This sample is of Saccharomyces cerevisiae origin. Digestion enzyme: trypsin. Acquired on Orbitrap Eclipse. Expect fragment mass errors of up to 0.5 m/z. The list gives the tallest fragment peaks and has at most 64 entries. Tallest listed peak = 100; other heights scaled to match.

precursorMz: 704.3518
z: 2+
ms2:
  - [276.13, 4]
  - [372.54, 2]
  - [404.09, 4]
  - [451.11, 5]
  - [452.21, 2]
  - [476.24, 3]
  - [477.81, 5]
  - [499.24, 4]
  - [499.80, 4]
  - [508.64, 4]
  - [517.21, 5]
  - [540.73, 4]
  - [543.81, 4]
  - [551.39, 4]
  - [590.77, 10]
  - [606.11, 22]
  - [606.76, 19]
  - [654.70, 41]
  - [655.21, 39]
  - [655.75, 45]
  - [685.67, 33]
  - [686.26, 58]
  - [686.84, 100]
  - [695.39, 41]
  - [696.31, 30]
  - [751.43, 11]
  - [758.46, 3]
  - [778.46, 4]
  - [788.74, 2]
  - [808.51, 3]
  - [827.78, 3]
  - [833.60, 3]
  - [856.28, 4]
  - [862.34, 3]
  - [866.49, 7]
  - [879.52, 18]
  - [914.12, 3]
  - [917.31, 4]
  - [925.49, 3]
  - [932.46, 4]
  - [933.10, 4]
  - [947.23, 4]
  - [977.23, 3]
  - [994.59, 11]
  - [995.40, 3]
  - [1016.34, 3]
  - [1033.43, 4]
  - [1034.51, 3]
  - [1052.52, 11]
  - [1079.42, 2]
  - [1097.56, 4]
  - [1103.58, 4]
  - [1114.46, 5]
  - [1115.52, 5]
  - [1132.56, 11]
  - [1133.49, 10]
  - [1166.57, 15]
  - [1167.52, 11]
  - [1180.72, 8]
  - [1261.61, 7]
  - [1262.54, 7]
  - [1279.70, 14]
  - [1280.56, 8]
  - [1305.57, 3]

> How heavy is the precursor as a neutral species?
1406.689 Da, calculated as (m/z − 1.00728) × 2.

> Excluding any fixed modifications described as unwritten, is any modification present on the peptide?
No.

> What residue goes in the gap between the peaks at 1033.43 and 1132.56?
Between the peaks lies a gap of 99.13, matching valine (V), for which the residue mass is 99.07.

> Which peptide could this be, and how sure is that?
KLNGEDTSSTVEK [almost certain, 99%]

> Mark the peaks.
y2: 276.13
y4: 476.24
y7: 751.43
y8: 866.49
y10: 1052.52
y11: 1166.57
y12: 1279.70
b7: 758.46
b9: 932.46
b10: 1033.43
b11: 1132.56
b11-NH3: 1115.52
prec-H2O^2+: 695.39
y11 isotope: 1167.52
y12 isotope: 1280.56